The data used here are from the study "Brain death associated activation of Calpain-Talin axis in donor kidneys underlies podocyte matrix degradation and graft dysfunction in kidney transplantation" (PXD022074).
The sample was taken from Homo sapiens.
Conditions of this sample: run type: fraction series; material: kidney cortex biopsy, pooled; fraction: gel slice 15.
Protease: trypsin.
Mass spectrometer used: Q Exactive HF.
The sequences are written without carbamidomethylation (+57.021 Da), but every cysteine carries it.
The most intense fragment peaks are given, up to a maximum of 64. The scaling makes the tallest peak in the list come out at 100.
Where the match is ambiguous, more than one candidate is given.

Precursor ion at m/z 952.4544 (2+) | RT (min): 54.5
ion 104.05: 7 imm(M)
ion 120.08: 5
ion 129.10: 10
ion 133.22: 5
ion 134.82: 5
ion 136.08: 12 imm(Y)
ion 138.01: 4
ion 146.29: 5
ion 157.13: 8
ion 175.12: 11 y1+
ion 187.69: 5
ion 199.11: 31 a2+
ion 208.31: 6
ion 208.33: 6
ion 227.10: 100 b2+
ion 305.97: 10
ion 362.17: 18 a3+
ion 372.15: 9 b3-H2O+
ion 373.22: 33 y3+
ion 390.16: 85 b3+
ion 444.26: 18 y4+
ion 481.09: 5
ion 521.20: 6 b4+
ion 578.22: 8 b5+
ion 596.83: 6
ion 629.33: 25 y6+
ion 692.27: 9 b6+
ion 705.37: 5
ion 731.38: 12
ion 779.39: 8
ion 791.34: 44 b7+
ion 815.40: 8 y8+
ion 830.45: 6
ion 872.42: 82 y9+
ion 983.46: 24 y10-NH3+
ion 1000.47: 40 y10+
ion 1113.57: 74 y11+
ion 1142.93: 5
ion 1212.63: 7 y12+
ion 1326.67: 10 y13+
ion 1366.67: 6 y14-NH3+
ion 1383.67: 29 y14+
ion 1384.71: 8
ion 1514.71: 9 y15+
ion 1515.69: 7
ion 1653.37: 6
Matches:
- [Delta:H(2)C(2)]-EAYMGNVLQGGEGQAPTR - 90%
Modified residues: an acetaldehyde adduct on the N-terminus
Intensity explained: 84%
Backbone bonds with an ion: 13 of 17
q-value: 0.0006
Protein: Acetyl-CoA acetyltransferase, mitochondrial (ACAT1, P24752)
Position in protein: 88-105